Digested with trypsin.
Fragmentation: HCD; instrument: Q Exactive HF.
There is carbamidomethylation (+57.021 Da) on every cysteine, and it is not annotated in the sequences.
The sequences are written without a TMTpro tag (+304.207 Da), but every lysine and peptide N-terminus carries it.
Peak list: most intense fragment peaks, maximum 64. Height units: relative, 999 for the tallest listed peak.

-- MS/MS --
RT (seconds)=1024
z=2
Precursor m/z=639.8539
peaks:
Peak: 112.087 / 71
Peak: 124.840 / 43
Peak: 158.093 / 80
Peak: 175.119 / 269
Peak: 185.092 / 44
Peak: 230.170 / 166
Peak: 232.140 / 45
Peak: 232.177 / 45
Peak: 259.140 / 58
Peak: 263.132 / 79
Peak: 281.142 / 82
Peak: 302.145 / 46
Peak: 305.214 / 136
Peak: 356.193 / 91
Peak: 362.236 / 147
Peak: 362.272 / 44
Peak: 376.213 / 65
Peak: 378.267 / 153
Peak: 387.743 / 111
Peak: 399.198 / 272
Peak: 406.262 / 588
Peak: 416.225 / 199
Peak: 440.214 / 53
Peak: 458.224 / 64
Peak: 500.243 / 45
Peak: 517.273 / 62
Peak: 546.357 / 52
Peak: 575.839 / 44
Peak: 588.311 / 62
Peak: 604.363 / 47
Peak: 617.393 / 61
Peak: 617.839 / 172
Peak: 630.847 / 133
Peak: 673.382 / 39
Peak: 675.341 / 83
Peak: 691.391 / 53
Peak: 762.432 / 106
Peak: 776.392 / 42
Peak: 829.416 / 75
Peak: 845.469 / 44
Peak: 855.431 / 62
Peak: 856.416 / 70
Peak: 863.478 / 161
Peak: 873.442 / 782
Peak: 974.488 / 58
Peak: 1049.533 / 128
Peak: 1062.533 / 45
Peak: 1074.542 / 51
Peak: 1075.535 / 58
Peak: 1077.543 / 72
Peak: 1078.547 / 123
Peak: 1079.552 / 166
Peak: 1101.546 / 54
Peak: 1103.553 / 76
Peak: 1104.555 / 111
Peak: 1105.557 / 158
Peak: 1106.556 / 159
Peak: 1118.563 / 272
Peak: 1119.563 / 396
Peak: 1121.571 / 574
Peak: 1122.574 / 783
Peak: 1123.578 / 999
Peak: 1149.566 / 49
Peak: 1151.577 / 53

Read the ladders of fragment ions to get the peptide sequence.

Since the precursor at m/z 639.8539 has charge 2+, its neutral mass is 1277.693 Da.

y-ion ladder, read starting at the C-terminus, from H2O plus a proton (19.018):
y1 175.119: +156.101 = R
y2 232.140: +57.021 = G
y4 416.225: +184.085 = a gap that could be P + S
y5 517.273: +101.048 = T
y6 588.311: +71.038 = A
y7 675.341: +87.030 = S
y8 776.392: +101.051 = T
y9 873.442: +97.050 = P
From the end of the y ladder to the whole peptide (MH+): 405.26 = T with the terminal +304.21

b ladder, read from the N-terminal end, beginning with a proton (1.007):
b1 406.262: +405.255 = T with the terminal +304.21
b3 604.363: +198.101 = a gap that could be P + T
b4 691.391: +87.028 = S
b5 762.432: +71.041 = A
b6 863.478: +101.046 = T

Reading, N- to C-terminus: TPTSAT(184.085 Da)GR (unresolved stretches are given as masses).

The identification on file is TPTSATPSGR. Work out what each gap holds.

184.085 = PS (calculated 184.085)
Its calculated mass is 1277.690 Da, and the precursor gives 1277.693.

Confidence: 99%
Assigned peaks:
ion	m/z
y1	175.12
y2	232.14
y4	416.23
y5	517.27
y5^2+	259.14
y6	588.31
y7	675.34
y8	776.39
y9	873.44
b1	406.26
b3	604.36
b4	691.39
b5	762.43
b6	863.48
y1-NH3	158.09
y3-NH3	302.15
y4-NH3	399.20
y5-NH3	500.24
y9-H2O	855.43
y9-NH3	856.42
b4-H2O	673.38
b6-H2O	845.47
a1	378.27
prec-H2O^2+	630.85
internal PTSAT	458.22
imm(R-NH3)	112.09
intact tag	305.21